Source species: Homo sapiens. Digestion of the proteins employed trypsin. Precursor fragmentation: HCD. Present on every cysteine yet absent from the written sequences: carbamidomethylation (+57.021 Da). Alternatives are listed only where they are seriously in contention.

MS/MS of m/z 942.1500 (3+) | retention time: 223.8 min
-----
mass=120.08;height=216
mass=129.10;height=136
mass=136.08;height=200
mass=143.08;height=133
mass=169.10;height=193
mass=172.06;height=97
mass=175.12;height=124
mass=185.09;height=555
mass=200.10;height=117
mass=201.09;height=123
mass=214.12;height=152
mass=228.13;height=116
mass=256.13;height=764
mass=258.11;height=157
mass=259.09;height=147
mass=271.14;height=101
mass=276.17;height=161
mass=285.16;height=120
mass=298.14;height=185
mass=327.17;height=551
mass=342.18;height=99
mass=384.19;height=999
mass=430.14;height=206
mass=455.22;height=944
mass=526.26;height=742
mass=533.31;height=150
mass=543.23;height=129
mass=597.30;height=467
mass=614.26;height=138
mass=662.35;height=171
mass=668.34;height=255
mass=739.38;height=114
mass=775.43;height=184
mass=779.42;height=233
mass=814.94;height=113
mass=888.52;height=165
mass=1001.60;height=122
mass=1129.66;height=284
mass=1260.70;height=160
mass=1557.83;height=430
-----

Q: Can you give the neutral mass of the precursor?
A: Take the m/z, subtract 1.00728, multiply what remains by 3, and you get 2823.428 Da.

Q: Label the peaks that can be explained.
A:
ion	m/z
y1 +R	175.12
y2 +T	276.17
y4 +KE	533.31
y5 +E	662.35
y6 +L	775.43
y7 +L	888.52
y8 +L	1001.60
y10 +GA	1129.66
y11 +M	1260.70
y14 +PAE	1557.83
y14++	779.42
y15++ +A	814.94
b2 +[+42.0106]-AA	185.09
b3 +A	256.13
b4 +A	327.17
b5 +G	384.19
b6 +A	455.22
b7 +A	526.26
b8 +A	597.30
b9 +A	668.34
b10 +A	739.38
a3	228.13
internal-AA	143.08
internal-AP	169.10
internal-AAG	200.10
internal-AE	201.09
internal-AAA	214.12
internal-AEG	258.11
internal-AAAG	271.14
internal-AAAA	285.16
internal-EAP	298.14

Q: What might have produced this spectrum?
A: [+42.0106]-AAAAGAAAAAAAEGEAPAEMGALLLEKETR (highly likely)